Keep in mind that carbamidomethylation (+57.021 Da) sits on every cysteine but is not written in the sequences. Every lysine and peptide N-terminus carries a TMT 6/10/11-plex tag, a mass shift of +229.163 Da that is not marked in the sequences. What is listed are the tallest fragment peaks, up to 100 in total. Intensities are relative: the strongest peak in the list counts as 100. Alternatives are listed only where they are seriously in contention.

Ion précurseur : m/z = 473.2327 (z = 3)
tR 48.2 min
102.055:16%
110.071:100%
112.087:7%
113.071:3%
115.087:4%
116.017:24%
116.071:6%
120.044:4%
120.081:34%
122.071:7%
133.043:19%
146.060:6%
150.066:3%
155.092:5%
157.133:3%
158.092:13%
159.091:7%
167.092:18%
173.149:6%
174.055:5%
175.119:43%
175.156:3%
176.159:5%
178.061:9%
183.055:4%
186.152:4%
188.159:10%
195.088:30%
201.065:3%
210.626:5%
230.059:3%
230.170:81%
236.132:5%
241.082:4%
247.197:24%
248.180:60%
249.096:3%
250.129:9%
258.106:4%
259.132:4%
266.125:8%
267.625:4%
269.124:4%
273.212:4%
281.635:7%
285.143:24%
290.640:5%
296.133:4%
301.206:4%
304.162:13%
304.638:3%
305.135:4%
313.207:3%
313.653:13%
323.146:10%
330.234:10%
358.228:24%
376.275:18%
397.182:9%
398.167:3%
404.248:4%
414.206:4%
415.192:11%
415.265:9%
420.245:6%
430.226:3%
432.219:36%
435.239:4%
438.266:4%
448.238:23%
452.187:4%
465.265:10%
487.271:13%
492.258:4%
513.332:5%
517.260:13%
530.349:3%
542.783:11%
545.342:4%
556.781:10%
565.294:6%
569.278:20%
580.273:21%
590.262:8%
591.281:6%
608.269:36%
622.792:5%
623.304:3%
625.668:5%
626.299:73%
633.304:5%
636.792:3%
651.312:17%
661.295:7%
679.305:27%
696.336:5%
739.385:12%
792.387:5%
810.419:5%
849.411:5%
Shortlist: {"W(+31.99)CAIGHQER": 0.90}
PTMs: dioxidation on W1; Formula: C57[13C]4H93N18[15N]O18S; Precursor error: -0.6 ppm; Explained intensity: 59%; Bond coverage: 8 of 8; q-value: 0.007; Precursor neutral mass: 1416.676 Da; Order not shown by the fragments: none
Assigned peaks:
ion	m/z
E immonium	102.06
H immonium	110.07
R-NH3 immonium	112.09
C(cam) immonium	133.04
y1-NH3+	158.09
W immonium	159.09
internal GH-CO	167.09
y1+	175.12
internal GH	195.09
whole tag	230.17
internal QE	258.11
internal HQ	266.13
y4++	285.14
y2+	304.16
y5++	313.65
internal GHQ	323.15
y3-H2O+	414.21
y3-NH3+	415.19
a1+	420.25
y3+	432.22
b1+	448.24
internal GHQE	452.19
y4+	569.28
a2+	580.27
b2-H2O+	590.26
b2+	608.27
y5+	626.30
a3+	651.31
b3-H2O+	661.30
b3+	679.31
y6+	739.39
b4+	792.39
y7+	810.42
b5+	849.41

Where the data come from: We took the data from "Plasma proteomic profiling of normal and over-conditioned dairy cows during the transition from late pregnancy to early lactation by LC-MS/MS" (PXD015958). The material is from Bos taurus. The study asks how the plasma proteome of dairy cows changes during the transition from late pregnancy to early lactation, and whether it differs between over-conditioned (high body condition score) and normal cows. Plasma from 5 cows per group at days -49, +7 and +21 relative to calving was measured by TMT 10plex quantitative proteomics, with a pooled internal standard in each plex. The sample: strain: Holstein; material: blood plasma. For digestion, trypsin was used. Note that the instrument was Q Exactive Plus.